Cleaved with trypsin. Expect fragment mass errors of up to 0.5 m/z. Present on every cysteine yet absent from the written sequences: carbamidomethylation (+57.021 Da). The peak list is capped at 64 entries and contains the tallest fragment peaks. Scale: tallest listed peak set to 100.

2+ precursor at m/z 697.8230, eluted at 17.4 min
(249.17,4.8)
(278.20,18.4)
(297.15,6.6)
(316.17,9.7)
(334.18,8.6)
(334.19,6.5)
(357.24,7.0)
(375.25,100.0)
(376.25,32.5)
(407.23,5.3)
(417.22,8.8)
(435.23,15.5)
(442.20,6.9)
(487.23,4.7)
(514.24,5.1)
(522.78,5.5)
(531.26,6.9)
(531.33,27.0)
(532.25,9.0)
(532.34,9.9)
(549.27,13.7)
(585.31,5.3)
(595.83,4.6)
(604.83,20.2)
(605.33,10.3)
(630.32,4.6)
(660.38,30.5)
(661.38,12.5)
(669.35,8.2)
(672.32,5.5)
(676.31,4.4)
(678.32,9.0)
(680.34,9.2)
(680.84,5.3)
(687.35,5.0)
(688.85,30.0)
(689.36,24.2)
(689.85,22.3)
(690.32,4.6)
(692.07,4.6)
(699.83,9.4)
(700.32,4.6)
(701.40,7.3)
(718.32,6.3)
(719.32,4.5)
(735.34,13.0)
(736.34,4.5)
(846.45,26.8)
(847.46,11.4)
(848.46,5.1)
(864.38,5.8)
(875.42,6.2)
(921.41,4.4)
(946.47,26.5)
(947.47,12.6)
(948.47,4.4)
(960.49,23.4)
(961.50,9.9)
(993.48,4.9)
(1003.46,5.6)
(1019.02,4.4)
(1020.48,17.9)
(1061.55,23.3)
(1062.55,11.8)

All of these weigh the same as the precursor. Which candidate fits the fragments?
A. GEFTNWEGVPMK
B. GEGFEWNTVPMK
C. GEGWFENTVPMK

Candidate A. Matched b and y ions stand at 17 for A, 8 for B and 7 for C.

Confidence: 99%
Peak identities: 278.20 = y2 | 316.17 = b3-H2O | 334.18 = b3 | 357.24 = y3-H2O | 375.25 = y3 | 376.25 = y3 M+1 | 407.23 = a4 | 417.22 = b4-H2O | 435.23 = b4 | 514.24 = y5-NH3 | 531.33 = y5 | 549.27 = b5 | 604.83 = y10²⁺ | 660.38 = y6 | 661.38 = y6 M+1 | 669.35 = y11²⁺ | 688.85 = parent-H2O²⁺ | 718.32 = b6-NH3 | 735.34 = b6 | 736.34 = b6 M+1 | 846.45 = y7 | 847.46 = y7 M+1 | 864.38 = b7 | 921.41 = b8 | 960.49 = y8 | 961.50 = y8 M+1 | 1003.46 = b9-NH3 | 1020.48 = b9 | 1061.55 = y9 | 1062.55 = y9 M+1